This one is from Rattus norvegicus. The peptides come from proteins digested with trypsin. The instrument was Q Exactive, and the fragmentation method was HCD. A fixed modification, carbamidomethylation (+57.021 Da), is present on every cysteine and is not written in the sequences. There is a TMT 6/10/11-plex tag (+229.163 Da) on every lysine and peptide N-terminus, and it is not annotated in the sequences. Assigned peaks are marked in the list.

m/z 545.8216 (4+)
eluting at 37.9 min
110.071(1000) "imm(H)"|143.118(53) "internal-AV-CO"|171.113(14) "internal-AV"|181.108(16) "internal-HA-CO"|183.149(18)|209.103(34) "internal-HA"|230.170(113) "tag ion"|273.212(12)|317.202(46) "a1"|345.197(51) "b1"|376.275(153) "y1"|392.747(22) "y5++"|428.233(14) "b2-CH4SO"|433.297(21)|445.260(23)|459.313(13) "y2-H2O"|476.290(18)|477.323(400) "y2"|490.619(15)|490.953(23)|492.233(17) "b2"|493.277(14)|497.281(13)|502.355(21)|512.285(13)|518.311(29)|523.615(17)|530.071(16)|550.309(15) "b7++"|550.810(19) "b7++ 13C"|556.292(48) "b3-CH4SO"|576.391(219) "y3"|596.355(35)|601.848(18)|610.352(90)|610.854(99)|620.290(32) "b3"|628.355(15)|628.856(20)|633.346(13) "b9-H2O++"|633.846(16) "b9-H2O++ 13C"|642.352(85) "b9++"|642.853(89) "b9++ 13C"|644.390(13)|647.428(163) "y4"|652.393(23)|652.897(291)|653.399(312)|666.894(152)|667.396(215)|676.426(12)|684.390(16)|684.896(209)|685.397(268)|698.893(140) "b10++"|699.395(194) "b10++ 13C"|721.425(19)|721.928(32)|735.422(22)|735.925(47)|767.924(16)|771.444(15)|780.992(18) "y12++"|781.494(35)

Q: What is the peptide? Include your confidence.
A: DM[Oxidation]QPILRPSIHAVTK (0.99)

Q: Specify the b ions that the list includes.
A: b1, b2, b3, b7, b9 and b10.

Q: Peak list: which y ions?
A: y1, y2, y3, y4, y5 and y12.

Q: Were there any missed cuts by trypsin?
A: Count: 0.